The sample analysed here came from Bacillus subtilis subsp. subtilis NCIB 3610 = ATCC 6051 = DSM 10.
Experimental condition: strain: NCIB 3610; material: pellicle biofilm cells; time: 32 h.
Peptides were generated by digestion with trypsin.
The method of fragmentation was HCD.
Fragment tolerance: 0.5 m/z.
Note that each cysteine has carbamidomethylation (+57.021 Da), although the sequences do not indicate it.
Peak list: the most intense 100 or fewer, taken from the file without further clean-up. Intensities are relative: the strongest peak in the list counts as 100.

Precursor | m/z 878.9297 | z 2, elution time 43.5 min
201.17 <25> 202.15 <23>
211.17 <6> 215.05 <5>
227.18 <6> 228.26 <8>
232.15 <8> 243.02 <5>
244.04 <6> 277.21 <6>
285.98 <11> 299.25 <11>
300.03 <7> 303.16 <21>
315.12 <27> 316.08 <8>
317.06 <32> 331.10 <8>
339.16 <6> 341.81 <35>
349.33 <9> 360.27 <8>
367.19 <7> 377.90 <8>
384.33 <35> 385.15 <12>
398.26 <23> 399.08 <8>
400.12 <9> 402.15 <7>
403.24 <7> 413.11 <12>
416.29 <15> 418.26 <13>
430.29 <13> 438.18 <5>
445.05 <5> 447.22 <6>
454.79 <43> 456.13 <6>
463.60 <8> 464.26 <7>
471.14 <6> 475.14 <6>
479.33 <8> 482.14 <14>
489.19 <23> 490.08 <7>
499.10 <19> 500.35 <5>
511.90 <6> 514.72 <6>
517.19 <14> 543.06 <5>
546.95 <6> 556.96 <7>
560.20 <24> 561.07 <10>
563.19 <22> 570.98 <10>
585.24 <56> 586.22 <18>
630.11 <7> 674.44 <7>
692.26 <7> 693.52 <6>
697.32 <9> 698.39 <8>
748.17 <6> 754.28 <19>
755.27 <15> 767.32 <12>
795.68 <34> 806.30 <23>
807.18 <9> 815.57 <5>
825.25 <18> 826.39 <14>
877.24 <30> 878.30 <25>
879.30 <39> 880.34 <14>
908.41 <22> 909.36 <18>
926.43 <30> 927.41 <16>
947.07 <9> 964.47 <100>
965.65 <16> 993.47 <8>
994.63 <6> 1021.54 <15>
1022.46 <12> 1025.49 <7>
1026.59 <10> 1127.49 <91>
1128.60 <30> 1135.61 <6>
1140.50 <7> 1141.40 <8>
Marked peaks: 303.16 -> y(2) +QR, 416.29 -> y(3) +I, 563.19 -> y(4) +F, 692.26 -> y(5) +E, 806.30 -> y(6) +N, 964.47 -> y(8) +SA, 1127.49 -> y(9) +Y, 201.17 -> b(2) +SI, 315.12 -> b(3) +N, 402.15 -> b(4) +S, 517.19 -> b(5) +D, 398.26 -> y(3)-H2O, 674.44 -> y(5)-H2O, 384.33 -> b(4)-H2O, 499.10 -> b(5)-H2O, 489.19 -> a(5), 399.08 -> y(3)-H2O M+1, 807.18 -> y(6) M+1, 965.65 -> y(8) M+1, 1128.60 -> y(9) M+1
Best match: SINSDLYSANEFIQR [confident, 99%]
Mods: none | Error: +1.2 ppm | Matched intensity: 34% | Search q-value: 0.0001 | Protein match: Fructosamine deglycase FrlB (frlB, O32157) | Protein positions: 52-66 | Neutral mass: 1755.845 Da